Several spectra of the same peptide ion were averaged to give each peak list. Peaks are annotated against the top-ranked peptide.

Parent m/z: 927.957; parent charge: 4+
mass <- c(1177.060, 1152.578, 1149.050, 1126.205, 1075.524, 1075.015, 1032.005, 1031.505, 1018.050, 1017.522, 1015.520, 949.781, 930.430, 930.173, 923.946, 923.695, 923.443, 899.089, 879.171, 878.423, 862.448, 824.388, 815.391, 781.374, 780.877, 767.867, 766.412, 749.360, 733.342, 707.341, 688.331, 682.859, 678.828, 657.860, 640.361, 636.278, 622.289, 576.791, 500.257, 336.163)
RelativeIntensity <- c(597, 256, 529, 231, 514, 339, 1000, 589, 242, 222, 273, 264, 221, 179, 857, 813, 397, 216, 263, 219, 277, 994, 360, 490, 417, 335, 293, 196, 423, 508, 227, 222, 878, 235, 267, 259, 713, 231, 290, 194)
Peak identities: 1032.005 [y(17)++ isotope]; 824.388 [b(14)++]; 678.828 [b(11)++]; 923.946 [p-NH3++++ isotope]; 923.695 [p-NH3++++]; 622.289 [b(10)++]; 1177.060 [y(20)++]; 1031.505 [y(17)++]; 1075.524 [y(18)++ isotope]; 707.341 [b(12)++]; 781.374 [b(13)++ isotope]; 780.877 [b(13)++]; 923.443 [p-H2O++++]; 815.391 [y(6)]; 1075.015 [y(18)++]; 500.257 [b(8)++]; 862.448 [b(7)]; 1015.520 [y(8)]; 949.781 [y(24)+++]; 636.278 [b(5)]; 1152.578 [y(9)]; 576.791 [y(9)++]; 682.859 [y(11)++]; 930.430 [b(16)++]; 878.423 [y(29)++++]; 749.360 [b(6)]; 336.163 [b(3)]
Interpretation: PTHYHILHDEIGFSPDDLQELVHSLSYVYQR
ID confidence: confident, 99%
Mods: none | Theoretical neutral mass: 3707.8009 Da | Intensity explained: 77% | Order not fixed by the main ion series: P1-T2, Y4-H5, D9-E10, P15-D16, D17-E20, L21-V22, S24-L25, S26-R31

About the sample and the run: Biological source: Zea mays. Tandem mass spectra were obtained by CID.